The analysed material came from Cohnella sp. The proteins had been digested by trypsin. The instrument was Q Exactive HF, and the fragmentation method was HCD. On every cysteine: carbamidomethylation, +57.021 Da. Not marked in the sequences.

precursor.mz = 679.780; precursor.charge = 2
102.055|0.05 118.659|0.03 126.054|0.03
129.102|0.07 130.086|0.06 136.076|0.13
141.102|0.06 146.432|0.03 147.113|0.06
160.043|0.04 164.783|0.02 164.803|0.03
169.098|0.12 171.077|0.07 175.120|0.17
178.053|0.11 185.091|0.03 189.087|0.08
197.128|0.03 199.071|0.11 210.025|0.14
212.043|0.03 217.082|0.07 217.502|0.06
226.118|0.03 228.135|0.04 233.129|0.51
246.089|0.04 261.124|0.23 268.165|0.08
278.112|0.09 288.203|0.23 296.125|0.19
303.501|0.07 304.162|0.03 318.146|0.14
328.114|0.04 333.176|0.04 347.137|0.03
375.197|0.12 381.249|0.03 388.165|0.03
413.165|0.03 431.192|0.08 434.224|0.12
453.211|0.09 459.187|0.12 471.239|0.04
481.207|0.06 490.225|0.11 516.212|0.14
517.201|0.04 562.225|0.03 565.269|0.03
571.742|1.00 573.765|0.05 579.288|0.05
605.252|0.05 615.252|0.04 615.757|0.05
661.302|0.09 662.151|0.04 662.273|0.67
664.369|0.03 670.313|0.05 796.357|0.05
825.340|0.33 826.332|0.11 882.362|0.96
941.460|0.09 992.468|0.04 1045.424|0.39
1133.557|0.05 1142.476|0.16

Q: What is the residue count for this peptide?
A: Length: 12 residues.

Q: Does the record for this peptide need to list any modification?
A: Negative.

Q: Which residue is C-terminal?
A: R (arginine).

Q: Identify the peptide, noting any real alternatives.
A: ESPYGYGDDAER
Conf.: almost certain

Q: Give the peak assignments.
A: 102.055: a1; 136.076: immonium Y; 175.120: y1; 185.091: internal SP; 189.087: a2; 199.071: b2-H2O; 217.082: b2; 233.129: internal PY-CO; 261.124: internal PY; 278.112: internal GYG; 296.125: b3-H2O; 304.162: y2; 318.146: internal PYG; 375.197: y3; 459.187: b4-H2O; 481.207: internal PYGY; 490.225: y4; 516.212: b5-H2O; 571.742: y10^2+; 605.252: y5; 615.252: y11^2+; 615.757: y11^2+ 13C; 662.273: y6; 825.340: y7; 882.362: y8; 1045.424: y9; 1142.476: y10

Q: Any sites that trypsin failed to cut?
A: There are none.